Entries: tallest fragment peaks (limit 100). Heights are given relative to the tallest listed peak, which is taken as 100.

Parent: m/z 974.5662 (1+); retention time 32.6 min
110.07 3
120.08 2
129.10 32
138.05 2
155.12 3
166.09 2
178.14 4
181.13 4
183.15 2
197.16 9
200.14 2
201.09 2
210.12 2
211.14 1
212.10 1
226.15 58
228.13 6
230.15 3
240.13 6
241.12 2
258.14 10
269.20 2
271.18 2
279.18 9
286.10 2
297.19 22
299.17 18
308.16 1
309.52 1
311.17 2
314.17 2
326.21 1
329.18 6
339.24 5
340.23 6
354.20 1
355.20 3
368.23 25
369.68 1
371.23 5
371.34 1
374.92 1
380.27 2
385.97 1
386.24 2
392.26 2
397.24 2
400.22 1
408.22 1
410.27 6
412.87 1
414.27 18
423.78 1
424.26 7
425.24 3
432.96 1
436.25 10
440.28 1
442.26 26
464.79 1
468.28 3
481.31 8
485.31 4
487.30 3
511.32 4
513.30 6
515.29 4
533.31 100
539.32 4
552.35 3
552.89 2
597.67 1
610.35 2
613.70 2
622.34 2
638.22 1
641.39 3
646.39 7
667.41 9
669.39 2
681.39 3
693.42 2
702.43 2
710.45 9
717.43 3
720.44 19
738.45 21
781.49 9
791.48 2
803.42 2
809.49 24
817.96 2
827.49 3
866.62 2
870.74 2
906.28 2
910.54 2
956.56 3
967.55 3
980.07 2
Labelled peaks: y1 +F 166.09, y3 +AA 308.16, y4 +K 436.25, y5 +P 533.31, y6 +L 646.39, y7 +A 717.43, b2 +KE 258.14, b3 +A 329.18, b4 +L 442.26, b5 +P 539.32, b6 +K 667.41, b7 +A 738.45, b8 +A 809.49, b4-H2O 424.26, b4-NH3 425.24, b7-H2O 720.44, b8-H2O 791.48, a2 230.15, a4 414.27, a5 511.32, a7 710.45, a8 781.49, precursor-H2O 956.56, int LP-CO 183.15, int KA 200.14, int EA 201.09, int LP 211.14, int PK 226.15, int KAA 271.18, int PKA 297.19, int EAL 314.17, int LPK 339.24, int PKAA 368.23, int ALPK 410.27, immonium F 120.08
Assignment: KEALPKAAF
Match confidence: confident, 99%
Modifications: none | Formula: C46H75N11O12 | Theoretical neutral mass: 973.5597 Da | Bond coverage: 7 of 8 | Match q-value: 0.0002 | Organism: Homo sapiens | Observed mass: 973.559 Da

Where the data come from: Organism(s): Homo sapiens. Conditions of this sample: strain: C8166; material: T cell line cells; treatment: uninfected; extract: HLA class I-bound peptides (W6/32 immunoprecipitation). The peptides were analyzed without enzymatic digestion. What were the spectra measured on? Orbitrap Fusion Lumos.